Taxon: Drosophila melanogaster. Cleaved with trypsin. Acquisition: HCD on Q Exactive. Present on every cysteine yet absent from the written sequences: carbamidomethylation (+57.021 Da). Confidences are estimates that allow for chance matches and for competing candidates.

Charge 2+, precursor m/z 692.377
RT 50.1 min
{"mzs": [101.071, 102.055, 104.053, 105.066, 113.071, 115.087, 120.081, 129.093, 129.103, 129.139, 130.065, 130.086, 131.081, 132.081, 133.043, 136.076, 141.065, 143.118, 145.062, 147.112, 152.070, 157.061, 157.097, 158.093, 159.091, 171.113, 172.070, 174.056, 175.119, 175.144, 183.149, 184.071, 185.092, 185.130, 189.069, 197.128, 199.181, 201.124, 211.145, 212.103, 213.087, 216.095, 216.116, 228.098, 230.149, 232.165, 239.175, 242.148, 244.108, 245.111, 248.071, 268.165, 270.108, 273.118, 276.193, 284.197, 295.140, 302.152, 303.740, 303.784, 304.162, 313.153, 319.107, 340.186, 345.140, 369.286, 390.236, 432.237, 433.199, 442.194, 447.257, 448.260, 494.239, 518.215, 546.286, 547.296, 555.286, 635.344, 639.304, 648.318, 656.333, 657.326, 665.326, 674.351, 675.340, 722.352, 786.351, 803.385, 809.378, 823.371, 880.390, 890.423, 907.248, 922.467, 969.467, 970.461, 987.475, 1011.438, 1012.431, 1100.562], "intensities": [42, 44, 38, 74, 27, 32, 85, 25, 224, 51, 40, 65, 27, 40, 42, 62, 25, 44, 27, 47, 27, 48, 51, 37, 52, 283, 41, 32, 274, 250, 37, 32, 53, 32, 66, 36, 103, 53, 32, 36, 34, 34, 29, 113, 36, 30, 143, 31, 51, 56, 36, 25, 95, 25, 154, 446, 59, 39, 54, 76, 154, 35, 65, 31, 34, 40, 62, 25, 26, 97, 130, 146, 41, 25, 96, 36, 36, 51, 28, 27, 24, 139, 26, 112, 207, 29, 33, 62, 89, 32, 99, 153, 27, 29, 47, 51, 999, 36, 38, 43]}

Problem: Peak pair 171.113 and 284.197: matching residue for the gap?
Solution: That is a gap of 113.084, so it matches leucine or isoleucine (L/I) (residue mass 113.084).

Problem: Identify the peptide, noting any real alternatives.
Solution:
1) IGLIPSQELEER: 99%

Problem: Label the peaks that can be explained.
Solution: 175.119: y1, 304.162: y2, 433.199: y3, 546.286: y4, 675.340: y5, 803.385: y6, 890.423: y7, 987.475: y8, 494.239: y8 2+, 1100.562: y9, 171.113: b2, 284.197: b3, 158.093: y1-NH3, 657.326: y5-H2O, 969.467: y8-H2O, 143.118: a2, 157.097: PS-CO internal, 183.149: IP-CO internal, 185.092: PS internal, 211.145: IP internal, 295.140: PSQ-H2O internal, 313.153: PSQ internal, 345.140: SQE internal, 442.194: PSQE internal, 101.071: imm(Q), 102.055: imm(E)

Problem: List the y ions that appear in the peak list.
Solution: y1, y2, y3, y4, y5, y6, y7, y8 and y9.

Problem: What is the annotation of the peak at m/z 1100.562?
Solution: The m/z 1100.562 peak is y9, meaning the last 9 residues (IPSQELEER), charge 1+.